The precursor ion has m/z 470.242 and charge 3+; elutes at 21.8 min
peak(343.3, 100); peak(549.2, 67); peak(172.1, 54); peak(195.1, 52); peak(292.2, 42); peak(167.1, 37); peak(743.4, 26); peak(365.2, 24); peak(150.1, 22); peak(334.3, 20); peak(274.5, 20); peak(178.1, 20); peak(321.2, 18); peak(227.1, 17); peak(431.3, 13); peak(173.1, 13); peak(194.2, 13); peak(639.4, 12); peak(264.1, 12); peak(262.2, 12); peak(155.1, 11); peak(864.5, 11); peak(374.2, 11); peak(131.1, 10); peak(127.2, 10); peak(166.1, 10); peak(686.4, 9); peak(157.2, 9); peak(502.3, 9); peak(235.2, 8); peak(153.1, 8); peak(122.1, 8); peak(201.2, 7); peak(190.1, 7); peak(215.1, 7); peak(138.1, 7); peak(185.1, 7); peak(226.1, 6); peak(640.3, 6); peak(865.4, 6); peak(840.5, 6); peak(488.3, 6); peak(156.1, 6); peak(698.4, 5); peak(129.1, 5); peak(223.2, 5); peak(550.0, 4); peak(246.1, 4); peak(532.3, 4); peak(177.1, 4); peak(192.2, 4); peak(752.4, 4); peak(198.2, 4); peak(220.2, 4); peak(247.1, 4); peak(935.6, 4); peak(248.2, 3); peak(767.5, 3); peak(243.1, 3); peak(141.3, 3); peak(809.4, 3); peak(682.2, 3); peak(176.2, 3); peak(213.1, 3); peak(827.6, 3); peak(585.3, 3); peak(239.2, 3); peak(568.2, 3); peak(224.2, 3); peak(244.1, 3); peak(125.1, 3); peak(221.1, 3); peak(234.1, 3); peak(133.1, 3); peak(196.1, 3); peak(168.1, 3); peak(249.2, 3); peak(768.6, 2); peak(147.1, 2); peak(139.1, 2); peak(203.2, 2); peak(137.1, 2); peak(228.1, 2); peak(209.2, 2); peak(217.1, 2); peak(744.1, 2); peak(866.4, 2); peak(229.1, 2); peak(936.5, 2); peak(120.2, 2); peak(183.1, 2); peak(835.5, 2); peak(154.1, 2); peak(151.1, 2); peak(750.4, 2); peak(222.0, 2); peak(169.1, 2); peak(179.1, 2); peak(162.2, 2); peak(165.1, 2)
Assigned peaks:
ion	m/z
y1-H2O	157.2
y4	431.3
y5	502.3
y6	639.4
y6 M+1	640.3
y7	767.5
y8	864.5
y8 M+1	865.4
y9	935.6
y9 M+1	936.5
Putative peptide: LC(cam)TVAPQHANAAR (fairly high, 90%)
Modifications: carbamidomethylation on C2 | Calculated monoisotopic mass: 1407.7041 Da | Matched intensity: 8% | Bond coverage: 6 of 12 | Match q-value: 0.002 | Protein: Adenosylmethionine--8-amino-7-oxononanoate transaminase (MSMEG_2450, A0QV52) | Residues: 95-107 | Observed mass: 1407.704 Da | Order taken from the database: L1-V4, N10-R13

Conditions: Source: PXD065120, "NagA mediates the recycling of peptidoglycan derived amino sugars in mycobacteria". Material from Mycolicibacterium smegmatis was analysed. The proteins underwent trypsin digestion. The instrument in this experiment was Orbitrap Fusion. Expect fragment mass errors of up to 0.5 m/z.